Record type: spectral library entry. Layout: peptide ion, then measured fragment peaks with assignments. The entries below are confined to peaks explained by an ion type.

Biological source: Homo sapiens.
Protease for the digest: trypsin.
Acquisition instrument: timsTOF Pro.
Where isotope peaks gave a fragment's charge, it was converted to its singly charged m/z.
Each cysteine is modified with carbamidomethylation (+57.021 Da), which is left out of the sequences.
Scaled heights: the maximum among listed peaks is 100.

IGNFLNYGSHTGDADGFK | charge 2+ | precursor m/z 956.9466
351.200 / 3 (y3+)
404.230 / 3 (a4+)
432.222 / 6 (b4+)
537.258 / 2 (y5+)
545.304 / 3 (b5+)
659.352 / 2 (b6+)
709.315 / 3 (y7+)
732.837 / 3 (y14-NH3++)
805.393 / 2 (b7-NH3+)
806.346 / 3 (y15-NH3++)
810.364 / 4 (y8+)
948.447 / 2 (precursor-NH3++)
1091.486 / 10 (y11+)
1254.536 / 2 (y12+)
1799.804 / 6 (y17+)
1912.889 / 100 (precursor+)
Confidence: 99%